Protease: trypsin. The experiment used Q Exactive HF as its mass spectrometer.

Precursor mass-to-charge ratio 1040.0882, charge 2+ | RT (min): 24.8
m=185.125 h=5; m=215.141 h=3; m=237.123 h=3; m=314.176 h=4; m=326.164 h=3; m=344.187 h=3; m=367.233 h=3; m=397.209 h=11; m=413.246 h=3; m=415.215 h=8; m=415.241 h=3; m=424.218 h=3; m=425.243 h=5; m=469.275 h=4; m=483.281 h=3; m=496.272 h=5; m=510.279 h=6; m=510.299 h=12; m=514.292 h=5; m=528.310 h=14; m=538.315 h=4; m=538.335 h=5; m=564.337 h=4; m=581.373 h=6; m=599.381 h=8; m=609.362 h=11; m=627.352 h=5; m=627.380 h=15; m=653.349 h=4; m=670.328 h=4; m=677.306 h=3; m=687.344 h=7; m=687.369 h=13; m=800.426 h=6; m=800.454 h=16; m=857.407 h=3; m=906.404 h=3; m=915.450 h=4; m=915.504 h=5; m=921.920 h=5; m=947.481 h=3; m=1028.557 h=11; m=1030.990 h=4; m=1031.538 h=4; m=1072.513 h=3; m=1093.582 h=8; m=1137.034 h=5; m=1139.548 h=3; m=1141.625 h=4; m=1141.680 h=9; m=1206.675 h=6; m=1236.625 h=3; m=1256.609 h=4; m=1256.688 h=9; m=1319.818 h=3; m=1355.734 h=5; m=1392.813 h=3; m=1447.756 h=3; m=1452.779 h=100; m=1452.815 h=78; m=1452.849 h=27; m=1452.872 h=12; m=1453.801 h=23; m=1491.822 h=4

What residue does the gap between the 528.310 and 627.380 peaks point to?
Measured gap 99.070 versus residue mass 99.068: a match to valine (V).

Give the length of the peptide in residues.
The peptide is 19 residues long.

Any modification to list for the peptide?
No.

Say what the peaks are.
[(185.13, "b2"), (215.14, "int TL"), (314.18, "b3"), (344.19, "int LET"), (397.21, "b4-H2O"), (415.22, "b4"), (425.24, "int PVDI"), (510.30, "b5-H2O"), (528.31, "b5"), (599.38, "a6"), (609.36, "b6-H2O"), (627.38, "b6"), (670.33, "y6-NH3"), (687.37, "y6"), (800.45, "y7"), (1028.56, "y9"), (1141.63, "y10"), (1256.69, "y11"), (1355.73, "y12"), (1392.81, "b13"), (1452.78, "y13")]

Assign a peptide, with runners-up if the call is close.
ALETLVPVDIIDLPVGMQR
Match confidence: 0.99

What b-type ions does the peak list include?
b2, b3, b4, b5, b6 and b13.